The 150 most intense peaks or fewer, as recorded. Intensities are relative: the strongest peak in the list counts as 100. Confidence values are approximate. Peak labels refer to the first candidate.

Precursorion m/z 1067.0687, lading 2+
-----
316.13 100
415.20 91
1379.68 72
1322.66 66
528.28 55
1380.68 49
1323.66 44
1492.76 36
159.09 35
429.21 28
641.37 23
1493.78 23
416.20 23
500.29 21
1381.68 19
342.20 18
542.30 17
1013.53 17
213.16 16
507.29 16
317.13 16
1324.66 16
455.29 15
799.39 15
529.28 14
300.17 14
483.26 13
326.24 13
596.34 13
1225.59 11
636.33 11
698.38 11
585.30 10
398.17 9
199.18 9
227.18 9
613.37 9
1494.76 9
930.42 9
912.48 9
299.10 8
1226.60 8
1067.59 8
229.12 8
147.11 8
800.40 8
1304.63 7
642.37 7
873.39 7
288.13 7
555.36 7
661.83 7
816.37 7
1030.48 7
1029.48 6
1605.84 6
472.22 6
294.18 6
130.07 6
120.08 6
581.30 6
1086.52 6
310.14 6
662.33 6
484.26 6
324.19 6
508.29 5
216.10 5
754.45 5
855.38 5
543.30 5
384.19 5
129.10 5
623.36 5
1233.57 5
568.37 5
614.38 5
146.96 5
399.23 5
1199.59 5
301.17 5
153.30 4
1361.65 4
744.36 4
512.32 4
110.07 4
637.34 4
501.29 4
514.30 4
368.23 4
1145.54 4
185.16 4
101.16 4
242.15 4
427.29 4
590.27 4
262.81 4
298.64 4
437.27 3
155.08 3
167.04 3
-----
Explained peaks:
m/z 147.11: y1 +K
m/z 294.18: y2 +F
m/z 507.29: y5 +GGV
m/z 636.33: y6 +E
m/z 799.39: y7 +Y
m/z 912.48: y8 +L
m/z 1013.53: y9 +T
m/z 1225.59: y11 +PD
m/z 1322.66: y12 +P
m/z 661.83: y12^2
m/z 1379.68: y13 +G
m/z 1492.76: y14 +I
m/z 1605.84: y15 +I
m/z 316.13: b2 +WE
m/z 415.20: b3 +V
m/z 528.28: b4 +L
m/z 641.37: b5 +I
m/z 754.45: b6 +I
m/z 129.10: y1-18
m/z 1304.63: y12-18
m/z 1361.65: y13-18
m/z 623.36: b5-18
m/z 288.13: a2
m/z 500.29: a4
m/z 613.37: a5
m/z 155.08: internal-GP
m/z 185.16: internal-VL-28
m/z 199.18: internal-LI-28
m/z 213.16: internal-VL
m/z 227.18: internal-LI
m/z 229.12: internal-EV
m/z 310.14: internal-PPD
m/z 324.19: internal-EVL-18
m/z 326.24: internal-VLI
m/z 342.20: internal-EVL
m/z 455.29: internal-EVLI
m/z 120.08: Imm-F
m/z 159.09: Imm-W
m/z 317.13: b2 13C
m/z 416.20: b3 13C
m/z 501.29: a4 13C
m/z 508.29: y5 13C
m/z 529.28: b4 13C
m/z 637.34: y6 13C
m/z 642.37: b5 13C
m/z 800.40: y7 13C
m/z 1226.60: y11 13C
m/z 1323.66: y12 13C
m/z 1324.66: y12 13C2
m/z 1380.68: y13 13C
m/z 1381.68: y13 13C2
Proposed sequence: WEVLIIGPPDTLYEGGVFK, 99%
Modified residues: none; Molecular formula: C103H153N21O28; Theoretical neutral mass: 2132.1194 Da; Explained intensity: 73%; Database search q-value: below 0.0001; Protein: Ubiquitin-conjugating enzyme E2 G1 (UBE2G1, P62253); Neutral mass: 2132.123 Da

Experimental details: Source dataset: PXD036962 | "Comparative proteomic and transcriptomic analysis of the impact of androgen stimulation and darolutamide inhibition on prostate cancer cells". The specimen is from Homo sapiens. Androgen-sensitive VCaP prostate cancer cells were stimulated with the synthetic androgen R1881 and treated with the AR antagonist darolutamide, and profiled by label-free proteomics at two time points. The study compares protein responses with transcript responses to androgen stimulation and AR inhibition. Recorded for this sample: strain: VCaP; material: prostate cancer cell line. Enzymatic digestion was performed using trypsin. Which instrument and fragmentation? Q Exactive Plus and HCD.